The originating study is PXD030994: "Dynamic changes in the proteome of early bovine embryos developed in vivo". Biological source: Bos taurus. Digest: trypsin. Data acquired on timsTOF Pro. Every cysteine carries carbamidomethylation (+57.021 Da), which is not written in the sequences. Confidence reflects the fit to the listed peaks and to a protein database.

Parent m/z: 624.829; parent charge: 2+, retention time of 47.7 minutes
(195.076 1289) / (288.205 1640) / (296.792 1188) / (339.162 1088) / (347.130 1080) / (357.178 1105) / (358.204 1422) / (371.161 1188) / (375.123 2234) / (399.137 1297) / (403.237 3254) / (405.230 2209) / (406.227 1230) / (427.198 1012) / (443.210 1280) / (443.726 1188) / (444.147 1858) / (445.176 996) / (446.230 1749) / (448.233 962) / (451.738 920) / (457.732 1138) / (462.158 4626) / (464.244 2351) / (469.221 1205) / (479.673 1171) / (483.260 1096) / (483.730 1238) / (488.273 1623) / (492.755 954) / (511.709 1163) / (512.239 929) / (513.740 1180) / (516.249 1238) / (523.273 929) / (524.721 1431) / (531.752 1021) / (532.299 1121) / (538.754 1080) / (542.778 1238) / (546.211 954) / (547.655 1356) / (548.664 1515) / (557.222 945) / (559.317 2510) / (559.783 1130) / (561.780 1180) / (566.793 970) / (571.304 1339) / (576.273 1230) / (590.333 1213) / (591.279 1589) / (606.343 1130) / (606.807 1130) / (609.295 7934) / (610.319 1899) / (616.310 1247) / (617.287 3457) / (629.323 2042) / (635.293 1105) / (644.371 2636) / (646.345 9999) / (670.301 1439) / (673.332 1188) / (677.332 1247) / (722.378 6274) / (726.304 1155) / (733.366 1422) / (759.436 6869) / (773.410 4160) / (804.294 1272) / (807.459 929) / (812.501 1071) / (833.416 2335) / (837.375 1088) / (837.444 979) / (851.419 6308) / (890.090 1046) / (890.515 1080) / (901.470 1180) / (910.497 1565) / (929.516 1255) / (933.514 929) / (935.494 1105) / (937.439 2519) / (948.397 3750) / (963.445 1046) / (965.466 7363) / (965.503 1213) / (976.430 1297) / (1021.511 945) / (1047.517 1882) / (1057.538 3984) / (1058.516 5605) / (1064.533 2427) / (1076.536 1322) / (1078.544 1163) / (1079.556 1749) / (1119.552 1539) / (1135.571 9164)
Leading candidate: IGLNELYNGQK
Match confidence: very strong
Theoretical neutral mass: 1247.6510 Da
Explained intensity: 22%
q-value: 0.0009
Observed mass: 1247.643 Da
Interpreted peaks: 446.230 y4; 609.295 y5; 616.310 prec-17^2+; 722.378 y6; 833.416 y7-18; 851.419 y7; 965.466 y8; 1078.544 y9; 1135.571 y10